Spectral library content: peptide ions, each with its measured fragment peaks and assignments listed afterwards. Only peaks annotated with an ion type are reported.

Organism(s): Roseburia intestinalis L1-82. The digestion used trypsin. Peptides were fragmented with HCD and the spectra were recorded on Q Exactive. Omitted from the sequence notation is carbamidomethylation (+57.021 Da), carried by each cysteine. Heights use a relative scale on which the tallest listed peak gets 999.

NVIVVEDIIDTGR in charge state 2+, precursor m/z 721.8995
102.055	40	immonium E
158.092	33	y(1)-NH3
171.149	24	internal-VV-CO
175.119	108	y(1)
185.165	176	internal-VI-CO
186.124	975	a(2)
197.092	22	b(2)-NH3
199.144	27	internal-VV
201.123	46	internal-VE-CO
213.160	163	internal-VI
214.118	999	b(2)
229.118	49	internal-VE
232.140	39	y(2)
299.208	45	a(3)
309.192	17	b(3)-H2O
310.176	25	b(3)-NH3
312.228	22	internal-VIV
327.202	493	b(3)
333.188	323	y(3)
344.144	34	internal-VED
358.161	17	internal-EDI
426.271	121	b(4)
443.215	18	internal-VVED
448.215	78	y(4)
457.228	28	internal-VEDI
561.299	86	y(5)
674.383	163	y(6)
789.409	143	y(7)
900.443	30	y(8)-H2O
918.452	224	y(8)
1017.521	419	y(9)
1116.590	380	y(10)
1229.673	249	y(11)
Conf.: 99%

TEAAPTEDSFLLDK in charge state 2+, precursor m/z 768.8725
120.081	125	immonium F
129.102	205	y(1)-H2O
130.086	57	y(1)-NH3
141.102	32	internal-AP-CO
147.113	81	y(1)
169.097	29	internal-AP
171.113	89	internal-PT-CO
173.092	32	internal-EA-CO
181.097	42	internal-PT-H2O
199.108	90	internal-PT
199.180	120	internal-LL-CO
201.087	34	internal-EA
203.102	470	a(2)
213.087	40	b(2)-H2O
227.175	103	internal-LL
231.097	999	b(2)
235.107	28	internal-SF
262.139	96	y(2)
284.124	85	b(3)-H2O
302.134	869	b(3)
310.139	41	internal-PTE-H2O
328.150	61	internal-PTE
345.177	50	a(4)
355.161	50	b(4)-H2O
373.171	97	b(4)
375.223	61	y(3)
443.177	135	internal-PTED
488.307	71	y(4)
530.209	26	internal-PTEDS
582.792	188	y(10)^2
635.375	39	y(5)
677.277	44	internal-PTEDSF
722.406	93	y(6)
837.434	47	y(7)
966.477	70	y(8)
1067.525	98	y(9)
1146.570	31	y(10)-H2O
1164.578	494	y(10)
1235.615	58	y(11)
1306.652	89	y(12)
Conf.: 99%

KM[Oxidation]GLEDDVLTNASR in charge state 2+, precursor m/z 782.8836
175.119	174	y(1)
212.139	169	b(2)-CH4SO
262.151	48	y(2)
269.160	29	b(3)-CH4SO
276.138	94	b(2)
318.148	79	internal-M[Oxidation]GL
333.188	31	y(3)
382.245	52	b(4)-CH4SO
447.230	54	y(4)
511.289	27	b(5)-CH4SO
548.277	126	y(5)
626.315	53	b(6)-CH4SO
661.362	120	y(6)
690.312	25	b(6)
741.339	22	b(7)-CH4SO
750.885	999	prec-CH4SO^2
760.429	151	y(7)
773.881	21	prec-H2O^2
774.377	100	prec-NH3^2
875.460	175	y(8)
990.484	231	y(9)
1119.527	304	y(10)
1232.610	52	y(11)
1289.631	458	y(12)
1372.672	169	y(13)-CH4SO
1436.674	90	y(13)
Conf.: 99%

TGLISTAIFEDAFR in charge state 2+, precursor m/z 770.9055
120.081	216	immonium F
131.082	46	a(2)
143.118	278	internal-GL-CO
158.092	37	y(1)-NH3
159.076	320	b(2)
171.113	52	internal-GL
173.128	59	internal-IS-CO
175.119	207	y(1)
191.118	32	internal-AF-CO
199.180	135	internal-LI-CO
201.123	107	internal-IS
219.113	37	internal-AF
227.175	71	internal-LI
242.113	56	internal-STA-H2O
244.165	64	a(3)
254.149	42	b(3)-H2O
260.124	36	internal-STA
272.160	999	b(3)
284.196	170	internal-GLI
305.160	35	y(2)-NH3
322.187	40	y(2)
357.249	105	a(4)
373.207	44	internal-ISTA
385.244	68	b(4)
393.224	291	y(3)
508.251	119	y(4)
626.349	34	b(7)-H2O
637.293	101	y(5)
784.361	392	y(6)
897.445	351	y(7)
968.483	325	y(8)
1069.530	357	y(9)
1138.552	45	y(10)-H2O
1156.562	898	y(10)
1269.646	209	y(11)
Conf.: 99%

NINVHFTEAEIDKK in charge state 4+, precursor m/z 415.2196
120.081	725	immonium F
129.102	999	y(1)-H2O
129.594	243	y(2)-NH3^2
130.086	226	y(1)-NH3
138.107	118	y(2)^2
147.113	471	y(1)
173.092	120	internal-EA-CO
200.139	962	a(2)
201.087	191	internal-EA
211.108	257	b(2)-NH3
228.134	173	b(2)
229.118	182	internal-ID
231.097	90	internal-TE
237.135	170	internal-VH
244.129	312	internal-DK
252.163	196	y(4)^2
257.139	92	internal-HF-CO
257.197	142	y(2)-H2O
275.207	930	y(2)
285.134	186	internal-HF
307.679	184	y(5)-H2O^2
351.178	128	internal-NVH
352.202	144	y(6)^2
372.225	88	y(3)-H2O
390.234	574	y(3)
407.719	163	y(7)-H2O^2
467.250	100	y(8)^2
503.318	459	y(4)
609.313	117	y(10)^2
614.351	115	y(5)-H2O
632.361	302	y(5)
703.398	257	y(6)
832.436	105	y(7)
933.487	111	y(8)
Conf.: 99%

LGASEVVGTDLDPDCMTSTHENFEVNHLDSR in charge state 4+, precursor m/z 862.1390
240.134	81	internal-VGT-H2O
242.150	103	b(3)
256.092	333	internal-GTD-H2O
258.144	130	internal-VGT
262.151	999	y(2)
274.103	231	internal-GTD
298.139	82	internal-SEV-H2O
311.171	84	b(4)-H2O
316.150	204	internal-SEV
329.181	107	b(4)
344.144	222	internal-DLD
345.139	148	internal-GASE
373.117	116	internal-PDC
373.171	124	internal-VGTD
377.179	156	y(3)
387.187	147	internal-ASEV
440.214	130	b(5)-H2O
458.225	188	b(5)
490.262	135	y(4)
529.296	141	a(6)
539.283	177	b(6)-H2O
557.294	199	b(6)
627.318	140	y(5)
656.360	110	b(7)
741.364	227	y(6)
763.660	148	y(19)^3
840.432	180	y(7)
893.410	165	y(15)^2
958.932	122	y(16)^2
1038.944	164	y(17)^2
1039.448	229	y(17)^2 isotope
1096.460	81	y(18)^2
1116.544	125	y(9)
1136.468	145	y(19)-NH3^2
1144.987	729	y(19)^2
1202.491	92	y(20)^2
1230.580	177	y(10)
1359.629	124	y(11)
1684.774	79	y(14)
Conf.: 99%